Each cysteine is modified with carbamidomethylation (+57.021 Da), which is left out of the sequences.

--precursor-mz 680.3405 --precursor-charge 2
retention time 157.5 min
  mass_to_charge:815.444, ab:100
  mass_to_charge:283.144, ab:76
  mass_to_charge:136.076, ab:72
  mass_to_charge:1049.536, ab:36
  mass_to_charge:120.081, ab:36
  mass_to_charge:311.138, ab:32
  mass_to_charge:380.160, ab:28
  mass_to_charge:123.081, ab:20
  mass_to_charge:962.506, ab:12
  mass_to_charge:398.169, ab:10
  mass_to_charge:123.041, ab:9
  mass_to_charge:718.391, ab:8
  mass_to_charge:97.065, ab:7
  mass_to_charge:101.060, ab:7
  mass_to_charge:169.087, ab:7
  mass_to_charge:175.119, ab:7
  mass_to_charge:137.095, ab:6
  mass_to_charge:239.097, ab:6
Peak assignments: 175.119 = y1 +R, 718.391 = y6, 815.444 = y7 +P, 962.506 = y8 +F, 1049.536 = y9 +S, 311.138 = b2 +YF, 398.169 = b3 +S, 380.160 = b3-H2O, 283.144 = a2, 120.081 = Imm-F, 136.076 = Imm-Y
Possible peptides:
- YFSFPGELLMR (prob. 0.99)
PTMs: none
Chemical formula: C65H94N14O16S
Precursor mass error: -2.1 ppm
Explained intensity: 87%
Cleavages seen: 5 of 10
Observed mass: 1358.666 Da

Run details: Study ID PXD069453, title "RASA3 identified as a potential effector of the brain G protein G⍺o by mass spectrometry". Taxonomy: Mus musculus. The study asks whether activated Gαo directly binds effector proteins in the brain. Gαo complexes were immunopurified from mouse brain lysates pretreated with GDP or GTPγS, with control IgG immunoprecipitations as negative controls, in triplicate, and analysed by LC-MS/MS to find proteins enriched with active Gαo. Conditions of this sample: material: whole brain lysate immunoprecipitate; treatment: control IgG IP; extract: gel plug in-gel tryptic digest. The proteins were cleaved with trypsin. Acquisition was done on Q Exactive Plus.